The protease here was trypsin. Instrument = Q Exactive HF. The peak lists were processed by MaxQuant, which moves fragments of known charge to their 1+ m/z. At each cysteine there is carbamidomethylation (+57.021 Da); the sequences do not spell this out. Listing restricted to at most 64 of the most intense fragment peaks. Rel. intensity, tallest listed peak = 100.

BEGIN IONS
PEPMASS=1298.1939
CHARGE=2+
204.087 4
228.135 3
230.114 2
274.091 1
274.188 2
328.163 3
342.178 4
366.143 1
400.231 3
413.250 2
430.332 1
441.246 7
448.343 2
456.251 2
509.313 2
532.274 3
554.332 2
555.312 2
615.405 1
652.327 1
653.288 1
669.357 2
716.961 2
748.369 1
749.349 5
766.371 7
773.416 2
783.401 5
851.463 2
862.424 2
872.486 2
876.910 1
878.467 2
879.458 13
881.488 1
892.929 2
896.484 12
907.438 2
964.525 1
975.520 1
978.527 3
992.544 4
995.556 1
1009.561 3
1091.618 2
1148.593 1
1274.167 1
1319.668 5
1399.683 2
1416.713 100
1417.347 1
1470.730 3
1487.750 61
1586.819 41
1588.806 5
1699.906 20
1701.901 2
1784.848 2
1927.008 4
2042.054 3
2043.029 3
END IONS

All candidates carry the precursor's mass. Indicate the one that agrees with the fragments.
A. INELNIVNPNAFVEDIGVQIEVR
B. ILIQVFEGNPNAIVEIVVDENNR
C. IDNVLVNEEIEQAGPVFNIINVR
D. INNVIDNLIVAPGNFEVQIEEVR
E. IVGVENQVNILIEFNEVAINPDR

INNVIDNLIVAPGNFEVQIEEVR, choice D. How many b and y ions does each candidate match? 3 for A, 0 for B, 2 for C, 19 for D and 3 for E.

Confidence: 99%
Identified fragments:
b2 228.135
y2 274.188
internal-NNV 328.163
b3 342.178
a4 413.250
b4 441.246
y4 532.274
b5 554.332
b6-NH3 652.327
b6 669.357
b7-NH3 766.371
y6 773.416
b7 783.401
y7 872.486
b8-H2O 878.467
b8-NH3 879.458
b8 896.484
b9-NH3 992.544
b9 1009.561
b10-NH3 1091.618
y9 1148.593
y11 1319.668
y12-NH3 1399.683
y12 1416.713
y13-NH3 1470.730
y13 1487.750
y14 1586.819
y15 1699.906
y18 2042.054